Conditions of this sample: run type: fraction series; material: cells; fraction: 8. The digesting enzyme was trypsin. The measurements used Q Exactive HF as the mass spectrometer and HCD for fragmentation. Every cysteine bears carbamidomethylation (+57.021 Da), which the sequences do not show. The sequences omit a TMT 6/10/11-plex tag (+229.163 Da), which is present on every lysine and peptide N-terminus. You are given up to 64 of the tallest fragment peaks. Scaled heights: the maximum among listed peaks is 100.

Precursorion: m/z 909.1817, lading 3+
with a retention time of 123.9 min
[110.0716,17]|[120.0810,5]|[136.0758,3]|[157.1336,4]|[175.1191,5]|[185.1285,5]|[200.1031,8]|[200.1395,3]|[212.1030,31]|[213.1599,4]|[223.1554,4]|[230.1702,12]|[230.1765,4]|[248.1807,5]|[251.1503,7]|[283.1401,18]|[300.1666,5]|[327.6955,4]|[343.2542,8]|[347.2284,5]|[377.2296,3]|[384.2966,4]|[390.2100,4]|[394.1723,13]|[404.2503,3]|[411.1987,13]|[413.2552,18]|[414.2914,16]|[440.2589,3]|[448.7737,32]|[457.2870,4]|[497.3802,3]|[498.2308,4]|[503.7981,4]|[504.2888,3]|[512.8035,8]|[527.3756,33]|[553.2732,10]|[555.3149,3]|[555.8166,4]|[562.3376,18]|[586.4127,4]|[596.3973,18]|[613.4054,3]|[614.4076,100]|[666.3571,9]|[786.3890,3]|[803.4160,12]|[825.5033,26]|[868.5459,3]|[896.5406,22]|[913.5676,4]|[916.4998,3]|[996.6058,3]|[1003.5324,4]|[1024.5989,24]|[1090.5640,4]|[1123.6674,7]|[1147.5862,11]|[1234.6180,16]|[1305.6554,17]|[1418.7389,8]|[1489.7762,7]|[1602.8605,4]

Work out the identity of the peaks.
[(175.1191, "y1"), (390.2100, "y3"), (553.2732, "y4"), (666.3571, "y5"), (803.4160, "y6"), (916.4998, "y7"), (1003.5324, "y8"), (1090.5640, "y9"), (1147.5862, "y10"), (1234.6180, "y11"), (1305.6554, "y12"), (1418.7389, "y13"), (1489.7762, "y14"), (1602.8605, "y15"), (343.2542, "b1"), (414.2914, "b2"), (527.3756, "b3"), (614.4076, "b4"), (825.5033, "b6"), (896.5406, "b7"), (1024.5989, "b8"), (1123.6674, "b9"), (786.3890, "y6-NH3"), (596.3973, "b4-H2O"), (586.4127, "a4"), (868.5459, "a7"), (996.6058, "a8"), (157.1336, "int(AL-CO)"), (185.1285, "int(AL)"), (200.1031, "int(AQ)"), (212.1030, "int(PN)"), (213.1599, "int(VL)"), (223.1554, "int(IH-CO)"), (251.1503, "int(IH)"), (283.1401, "int(PNA)"), (411.1987, "int(PNAQ)"), (110.0716, "immonium H"), (136.0758, "immonium Y"), (230.1702, "tag ion")]

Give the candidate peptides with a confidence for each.
LALSPNAQVLALASGSSIHLYNTR - 99%

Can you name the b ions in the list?
b1, b2, b3, b4, b6, b7, b8 and b9.

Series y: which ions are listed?
y1, y3, y4, y5, y6, y7, y8, y9, y10, y11, y12, y13, y14 and y15.

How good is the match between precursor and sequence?
Referenced to the computed m/z of 909.1781, the error is +3.9 ppm.

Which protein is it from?
Transducin beta-like protein 2 (TBL2, Q9Y4P3), residues 337 to 360.